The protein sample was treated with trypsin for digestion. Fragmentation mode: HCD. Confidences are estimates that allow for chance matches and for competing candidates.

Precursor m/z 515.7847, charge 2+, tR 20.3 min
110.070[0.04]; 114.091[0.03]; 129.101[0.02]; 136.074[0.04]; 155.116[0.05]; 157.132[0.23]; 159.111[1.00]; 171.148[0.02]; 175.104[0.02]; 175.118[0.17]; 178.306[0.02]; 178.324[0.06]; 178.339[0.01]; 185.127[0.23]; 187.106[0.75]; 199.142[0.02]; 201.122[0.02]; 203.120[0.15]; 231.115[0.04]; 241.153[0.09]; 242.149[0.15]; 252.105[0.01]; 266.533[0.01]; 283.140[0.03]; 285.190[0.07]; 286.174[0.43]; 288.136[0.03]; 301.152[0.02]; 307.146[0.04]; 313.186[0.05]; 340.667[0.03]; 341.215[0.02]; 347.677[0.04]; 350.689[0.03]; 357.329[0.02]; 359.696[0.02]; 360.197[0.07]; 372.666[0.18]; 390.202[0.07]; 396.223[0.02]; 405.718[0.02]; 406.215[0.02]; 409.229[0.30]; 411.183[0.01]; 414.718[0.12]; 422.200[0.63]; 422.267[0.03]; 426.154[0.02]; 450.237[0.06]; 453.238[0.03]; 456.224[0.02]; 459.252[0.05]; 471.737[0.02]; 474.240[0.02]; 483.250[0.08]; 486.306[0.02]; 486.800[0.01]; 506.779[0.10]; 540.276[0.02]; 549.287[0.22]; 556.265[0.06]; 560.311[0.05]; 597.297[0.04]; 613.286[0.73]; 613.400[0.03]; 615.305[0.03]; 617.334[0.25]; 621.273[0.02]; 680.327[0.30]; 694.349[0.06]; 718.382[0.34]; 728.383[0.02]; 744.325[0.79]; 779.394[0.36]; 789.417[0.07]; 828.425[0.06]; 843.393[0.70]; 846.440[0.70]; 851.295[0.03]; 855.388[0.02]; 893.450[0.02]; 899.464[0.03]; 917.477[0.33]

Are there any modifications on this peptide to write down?
No.

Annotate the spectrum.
{"846.440": "y9", "718.382": "y7", "917.477": "y10", "617.334": "y6", "185.127": "b2", "157.132": "a2", "175.118": "y1", "242.149": "b3", "414.718": "y9-18^2+", "506.779": "precursor-18^2+", "789.417": "y8", "285.190": "a4", "360.197": "y3", "450.237": "y10-18^2+", "828.425": "y9-18", "313.186": "b4", "560.311": "y5", "899.464": "y10-18", "350.689": "y7-18^2+", "301.152": "internal AGAT", "359.696": "y7^2+", "396.223": "b5-18"}

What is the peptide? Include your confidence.
IAGATGTVGQR
How sure: 0.99

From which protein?
Aspartate-semialdehyde dehydrogenase (Rt10032_c02g1146, A0A511K9X4, Rhodotorula toruloides), residues 12 to 22 (not unique: other genes encoding it, 2).

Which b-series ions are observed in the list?
b2, b3 and b4.

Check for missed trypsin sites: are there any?
No, none.

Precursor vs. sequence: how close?
Theoretical m/z 515.7856; mass error -1.8 ppm.